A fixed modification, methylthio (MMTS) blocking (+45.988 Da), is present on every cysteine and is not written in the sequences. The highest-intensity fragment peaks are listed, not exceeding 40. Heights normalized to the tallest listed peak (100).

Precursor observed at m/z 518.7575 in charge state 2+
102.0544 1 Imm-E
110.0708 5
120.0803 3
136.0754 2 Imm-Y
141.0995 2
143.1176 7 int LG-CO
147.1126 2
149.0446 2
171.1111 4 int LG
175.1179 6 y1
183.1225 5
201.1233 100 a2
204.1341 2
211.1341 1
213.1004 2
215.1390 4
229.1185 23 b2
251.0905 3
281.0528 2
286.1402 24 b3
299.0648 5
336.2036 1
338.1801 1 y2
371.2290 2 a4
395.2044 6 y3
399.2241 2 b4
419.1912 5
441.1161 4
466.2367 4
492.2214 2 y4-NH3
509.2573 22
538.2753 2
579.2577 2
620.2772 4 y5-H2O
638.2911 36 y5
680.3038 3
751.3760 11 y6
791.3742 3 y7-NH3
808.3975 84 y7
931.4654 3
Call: DLGLENGYR
Confidence: 99%
Modified residues: none | Calculated mass: 1035.4985 Da | Precursor error: +1.9 ppm | Measured neutral mass: 1035.500 Da | Stretches of unproven order: D1-L2, E5-N6

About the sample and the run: Organism of origin: Heligmosomoides polygyrus bakeri. Recorded for this sample: material: excretory-secretory products; time: L4 stage (6 days post infection). Protein digestion was performed with trypsin. Run on LTQ Orbitrap Elite.